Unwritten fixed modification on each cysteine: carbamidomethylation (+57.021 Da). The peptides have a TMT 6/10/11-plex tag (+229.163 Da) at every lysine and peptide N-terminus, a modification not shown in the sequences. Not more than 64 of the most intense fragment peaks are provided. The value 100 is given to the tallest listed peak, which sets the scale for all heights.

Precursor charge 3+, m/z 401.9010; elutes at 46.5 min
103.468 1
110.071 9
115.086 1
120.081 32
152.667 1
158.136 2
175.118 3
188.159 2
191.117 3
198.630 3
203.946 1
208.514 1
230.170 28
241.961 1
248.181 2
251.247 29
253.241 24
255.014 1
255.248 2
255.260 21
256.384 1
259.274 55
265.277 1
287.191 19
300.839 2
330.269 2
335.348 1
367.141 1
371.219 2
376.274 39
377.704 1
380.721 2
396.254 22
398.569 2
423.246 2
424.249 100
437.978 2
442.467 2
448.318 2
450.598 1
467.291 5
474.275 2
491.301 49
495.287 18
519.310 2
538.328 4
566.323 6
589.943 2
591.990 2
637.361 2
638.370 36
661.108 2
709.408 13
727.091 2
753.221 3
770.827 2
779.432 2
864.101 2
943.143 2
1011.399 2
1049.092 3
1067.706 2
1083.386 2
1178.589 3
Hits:
  GHAAFDK - 0.99
Modified residues: only the fixed ones
Calculated monoisotopic mass: 1202.6814 Da
Explained intensity: 64%
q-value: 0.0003
Measured neutral mass: 1202.681 Da
Matched peaks: 110.071 = H immonium | 120.081 = F immonium | 230.170 = whole tag | 287.191 = b1 | 376.274 = y1 | 396.254 = a2 | 424.249 = b2 | 467.291 = a3 | 474.275 = y2-NH3 | 491.301 = y2 | 495.287 = b3 | 538.328 = a4 | 566.323 = b4 | 638.370 = y3 | 709.408 = y4

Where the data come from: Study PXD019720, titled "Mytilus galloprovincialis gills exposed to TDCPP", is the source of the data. Origin (species): Mytilus galloprovincialis. The sample: run type: fraction series; material: gills; mixed conditions: control, solvent control (acetone) and TDCPP 10 µg/L at 7 and 28 days; extract: high pH reversed-phase peptide fraction; fraction: fraction 4. Protease for the digest: trypsin. The data come from LTQ Orbitrap Elite.